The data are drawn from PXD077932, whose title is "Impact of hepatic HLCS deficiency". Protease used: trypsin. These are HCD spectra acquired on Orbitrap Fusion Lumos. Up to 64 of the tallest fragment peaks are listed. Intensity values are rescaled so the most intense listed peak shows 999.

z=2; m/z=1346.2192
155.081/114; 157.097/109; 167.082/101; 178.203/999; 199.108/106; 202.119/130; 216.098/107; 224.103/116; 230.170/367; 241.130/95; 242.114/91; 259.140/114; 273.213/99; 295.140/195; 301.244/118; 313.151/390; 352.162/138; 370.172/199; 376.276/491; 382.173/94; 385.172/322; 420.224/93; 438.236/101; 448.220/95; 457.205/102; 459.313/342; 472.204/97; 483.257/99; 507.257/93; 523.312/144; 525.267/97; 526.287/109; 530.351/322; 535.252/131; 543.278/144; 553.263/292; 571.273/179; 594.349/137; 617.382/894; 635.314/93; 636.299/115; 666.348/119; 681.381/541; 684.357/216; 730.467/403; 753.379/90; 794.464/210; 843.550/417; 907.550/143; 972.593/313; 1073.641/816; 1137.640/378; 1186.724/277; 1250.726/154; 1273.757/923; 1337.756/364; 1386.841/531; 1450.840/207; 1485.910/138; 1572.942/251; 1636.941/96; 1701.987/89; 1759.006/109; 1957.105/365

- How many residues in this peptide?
  24 residues long.

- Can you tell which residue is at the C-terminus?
  Lysine (K)

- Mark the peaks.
  376.276 -> y1 +K[TMT6plex], 523.312 -> y2 +M[Oxidation], 594.349 -> y3 +A, 681.381 -> y4 +S, 794.464 -> y5 +I, 907.550 -> y6 +L, 1137.640 -> y8 +TE, 1250.726 -> y9 +I, 1337.756 -> y10 +S, 1450.840 -> y11 +I, 1636.941 -> y13 +SV, 483.257 -> b5, 459.313 -> y2-64, 530.351 -> y3-64, 617.382 -> y4-64, 730.467 -> y5-64, 843.550 -> y6-64, 972.593 -> y7-64, 1073.641 -> y8-64, 1186.724 -> y9-64, 1273.757 -> y10-64, 1386.841 -> y11-64, 1485.910 -> y12-64, 1572.942 -> y13-64, 1701.987 -> y14-64, 1759.006 -> y15-64, 1957.105 -> y17-64, 553.263 -> b6-17, 224.103 -> internal GPS-18, 242.114 -> internal GPS, 295.140 -> internal PSQ-18, 313.151 -> internal PSQ, 370.172 -> internal GPSQ, 385.172 -> internal PTGE, 472.204 -> internal PTGES, 571.273 -> internal PTGESV, 230.170 -> tag ion

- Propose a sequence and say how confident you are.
  * LGPSQSTPTGESVISITELISAM[Oxidation]K[TMT6plex]: almost certain, 99%

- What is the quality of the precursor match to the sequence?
  Computed m/z 1346.2198, giving -0.5 ppm error.

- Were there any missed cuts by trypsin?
  None.